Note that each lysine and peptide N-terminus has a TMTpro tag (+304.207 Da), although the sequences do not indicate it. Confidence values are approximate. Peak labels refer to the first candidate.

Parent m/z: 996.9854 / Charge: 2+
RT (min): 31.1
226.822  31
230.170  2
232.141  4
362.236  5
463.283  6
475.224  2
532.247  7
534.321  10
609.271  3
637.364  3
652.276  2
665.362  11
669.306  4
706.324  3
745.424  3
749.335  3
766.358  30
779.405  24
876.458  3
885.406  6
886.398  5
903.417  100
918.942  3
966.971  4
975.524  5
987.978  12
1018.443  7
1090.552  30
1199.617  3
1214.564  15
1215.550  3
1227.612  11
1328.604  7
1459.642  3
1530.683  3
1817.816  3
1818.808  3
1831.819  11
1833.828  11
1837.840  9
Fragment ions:
y2+ +GR 232.141
y5+ +GGE 475.224
y6+ +G 532.247
y7+ +H 669.306
y8+ +P 766.358
y9+ +H 903.417
y10+ +D 1018.443
y12+ +PV 1214.564
y13+ +N 1328.604
y14+ +M 1459.642
y15+ +A 1530.683
b1+ +G 362.236
b2+ +T 463.283
b3+ +A 534.321
b4+ +M 665.362
b5+ +N 779.405
b6+ +P 876.458
b7+ +V 975.524
b8+ +D 1090.552
b9+ +H 1227.612
y7-NH3+ 652.276
y8-NH3+ 749.335
y9-H2O+ 885.406
y9-NH3+ 886.398
a4+ 637.364
a9+ 1199.617
precursor-H2O++ 987.978
Proposed peptides:
#1 GTAMNPVDHPHGGGEGR, confident
PTMs: only the fixed ones
Formula: C76[13C]7H130N26[15N]2O27S
Monoisotopic mass: 1991.9556 Da
Share of listed intensity explained: 79%
Bond coverage: 13 of 16
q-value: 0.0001
Precursor neutral mass: 1991.956 Da
Residues the ladder does not order: G13-E15, G16-R17

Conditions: Digestion of the proteins employed trypsin. Acquisition was done on Orbitrap Fusion Lumos.